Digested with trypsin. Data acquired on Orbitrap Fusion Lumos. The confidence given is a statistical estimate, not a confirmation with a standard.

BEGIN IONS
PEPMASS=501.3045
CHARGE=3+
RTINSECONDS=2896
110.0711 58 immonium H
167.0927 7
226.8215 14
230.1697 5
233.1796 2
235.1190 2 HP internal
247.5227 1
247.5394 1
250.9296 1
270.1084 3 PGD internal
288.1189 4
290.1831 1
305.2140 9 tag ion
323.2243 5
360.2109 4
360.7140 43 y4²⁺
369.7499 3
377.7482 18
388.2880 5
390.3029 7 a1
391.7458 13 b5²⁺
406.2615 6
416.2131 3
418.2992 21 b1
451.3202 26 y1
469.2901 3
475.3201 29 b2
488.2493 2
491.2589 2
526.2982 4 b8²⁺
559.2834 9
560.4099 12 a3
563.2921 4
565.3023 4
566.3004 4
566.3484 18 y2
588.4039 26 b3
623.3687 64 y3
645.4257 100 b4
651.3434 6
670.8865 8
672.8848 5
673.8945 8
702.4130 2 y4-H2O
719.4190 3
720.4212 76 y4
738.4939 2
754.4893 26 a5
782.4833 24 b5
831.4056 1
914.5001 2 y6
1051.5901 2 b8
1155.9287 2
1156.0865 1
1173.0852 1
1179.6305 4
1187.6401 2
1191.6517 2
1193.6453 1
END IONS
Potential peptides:
- (+304.21)-IGIGHPGDK(+304.21) [99%]
Modified residues: a TMTpro tag on the N-terminus and a TMTpro tag on K9; Calculated mass: 1500.8910 Da; Bond coverage: 8 of 8; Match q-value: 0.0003; Measured neutral mass: 1500.892 Da; Order not shown by the fragments: none